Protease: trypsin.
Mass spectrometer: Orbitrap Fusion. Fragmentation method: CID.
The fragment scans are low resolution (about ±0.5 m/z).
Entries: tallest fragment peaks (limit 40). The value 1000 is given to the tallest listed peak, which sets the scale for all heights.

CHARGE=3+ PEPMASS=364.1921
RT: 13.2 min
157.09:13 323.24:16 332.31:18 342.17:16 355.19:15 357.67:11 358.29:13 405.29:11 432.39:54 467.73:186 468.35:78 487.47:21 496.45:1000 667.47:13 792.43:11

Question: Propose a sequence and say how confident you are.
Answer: VGAAEEELHK(+8.01) 99%

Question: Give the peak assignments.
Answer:
432.39	y_7++
467.73	y_8++
487.47	y_9-H2O++
496.45	y_9++
792.43	y_6+

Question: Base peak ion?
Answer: The ion y_9++ gives the peak at m/z 496.45; it corresponds to the last 9 residues (GAAEEELHK), charge 2+.

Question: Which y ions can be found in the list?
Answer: y6, y7, y8 and y9.

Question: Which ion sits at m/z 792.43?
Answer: For m/z 792.43, the assignment is y_6+: the last 6 residues (EEELHK), charge 1+.

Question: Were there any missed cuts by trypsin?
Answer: No.